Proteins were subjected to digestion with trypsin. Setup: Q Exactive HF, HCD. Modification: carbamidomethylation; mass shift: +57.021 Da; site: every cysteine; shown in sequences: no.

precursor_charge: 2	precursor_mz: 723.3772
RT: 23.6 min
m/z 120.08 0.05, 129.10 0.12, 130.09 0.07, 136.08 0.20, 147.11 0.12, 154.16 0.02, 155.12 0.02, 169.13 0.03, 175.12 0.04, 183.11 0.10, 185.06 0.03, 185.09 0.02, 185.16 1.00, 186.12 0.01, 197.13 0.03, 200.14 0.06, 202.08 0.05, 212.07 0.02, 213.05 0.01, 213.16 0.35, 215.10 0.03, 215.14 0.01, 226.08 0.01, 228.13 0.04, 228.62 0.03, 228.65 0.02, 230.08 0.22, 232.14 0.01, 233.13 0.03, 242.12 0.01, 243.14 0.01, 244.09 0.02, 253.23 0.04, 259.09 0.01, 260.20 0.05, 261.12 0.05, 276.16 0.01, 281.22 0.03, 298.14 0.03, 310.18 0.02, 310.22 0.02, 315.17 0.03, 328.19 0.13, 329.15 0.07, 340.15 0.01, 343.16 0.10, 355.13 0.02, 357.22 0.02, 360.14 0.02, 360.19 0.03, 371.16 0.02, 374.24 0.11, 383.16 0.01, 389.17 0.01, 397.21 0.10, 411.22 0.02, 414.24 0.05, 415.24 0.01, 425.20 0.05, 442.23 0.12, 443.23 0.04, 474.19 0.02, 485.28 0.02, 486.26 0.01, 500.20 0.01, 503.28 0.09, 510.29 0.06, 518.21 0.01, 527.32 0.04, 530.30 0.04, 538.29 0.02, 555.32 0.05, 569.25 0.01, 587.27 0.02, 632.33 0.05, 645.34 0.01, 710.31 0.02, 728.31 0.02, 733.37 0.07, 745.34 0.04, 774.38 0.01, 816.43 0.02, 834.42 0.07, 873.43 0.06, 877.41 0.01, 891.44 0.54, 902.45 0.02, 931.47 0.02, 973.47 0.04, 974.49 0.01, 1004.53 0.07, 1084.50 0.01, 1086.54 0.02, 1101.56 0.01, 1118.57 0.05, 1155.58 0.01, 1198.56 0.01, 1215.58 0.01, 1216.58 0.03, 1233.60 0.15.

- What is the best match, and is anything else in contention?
  LVDNIGTTEENLK
Certainty: confident
Other candidates: -

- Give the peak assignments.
  129.10 y1-18, 130.09 y1-17, 147.11 y1, 185.16 a2, 200.14 internal NI-28, 202.08 internal DN-28, 213.16 b2, 215.10 internal VD, 226.08 internal EN-18, 228.13 internal NI, 230.08 internal DN, 244.09 internal EN, 259.09 internal EE, 260.20 y2, 310.18 b3-18, 328.19 b3, 329.15 internal VDN, 343.16 internal DNI, 357.22 y3-17, 360.14 internal TEE, 374.24 y3, 389.17 internal GTTE, 414.24 a4, 425.20 b4-17, 442.23 b4, 474.19 internal TEEN, 485.28 y4-18, 486.26 y4-17, 503.28 y4, 527.32 a5, 538.29 b5-17, 555.32 b5, 632.33 y5, 733.37 y6, 834.42 y7, 873.43 y8-18, 891.44 y8, 1004.53 y9, 1118.57 y10, 1215.58 y11-18, 1216.58 y11-17, 1233.60 y11

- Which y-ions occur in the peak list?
  y1, y2, y3, y4, y5, y6, y7, y8, y9, y10 and y11.

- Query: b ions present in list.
  b2, b3, b4 and b5.